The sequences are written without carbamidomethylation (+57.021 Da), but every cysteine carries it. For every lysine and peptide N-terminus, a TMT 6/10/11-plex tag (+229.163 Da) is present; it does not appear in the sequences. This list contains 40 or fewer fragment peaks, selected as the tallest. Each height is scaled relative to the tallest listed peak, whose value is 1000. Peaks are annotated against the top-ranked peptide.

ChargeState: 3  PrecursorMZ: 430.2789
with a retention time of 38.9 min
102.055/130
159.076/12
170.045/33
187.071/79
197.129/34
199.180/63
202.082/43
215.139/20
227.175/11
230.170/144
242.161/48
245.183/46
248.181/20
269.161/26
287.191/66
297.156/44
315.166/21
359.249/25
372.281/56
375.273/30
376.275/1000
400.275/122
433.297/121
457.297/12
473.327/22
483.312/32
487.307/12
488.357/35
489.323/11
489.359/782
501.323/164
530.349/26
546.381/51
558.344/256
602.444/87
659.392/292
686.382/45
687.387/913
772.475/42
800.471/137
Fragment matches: 376.275: y_1, 489.359: y_2, 245.183: y_2 2+, 602.444: y_3, 287.191: b_1, 400.275: b_2, 501.323: b_3, 558.344: b_4, 687.387: b_5, 800.471: b_6, 359.249: y_1-NH3, 483.312: b_3-H2O, 372.281: a_2, 473.327: a_3, 530.349: a_4, 659.392: a_5, 772.475: a_6, 159.076: int TG, 187.071: int GE, 197.129: int LT-H2O, 199.180: int II-CO, 215.139: int LT, 227.175: int II, 102.055: E immonium, 230.170: cleaved tag
Best match: GLTGEIIK
Confidence: confident, 99%
Molecular formula: C53[13C]8H107N11[15N]2O16
Calculated monoisotopic mass: 1287.8168 Da
Mass error: -1.5 ppm
Intensity explained: 89%
Bond coverage: 7 of 7

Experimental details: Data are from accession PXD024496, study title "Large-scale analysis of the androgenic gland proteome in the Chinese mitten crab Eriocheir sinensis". The sample originates from Eriocheir sinensis. Experimental condition: material: androgenic gland. The peptides come from proteins digested with trypsin. Fragmentation: HCD; instrument: Q Exactive HF.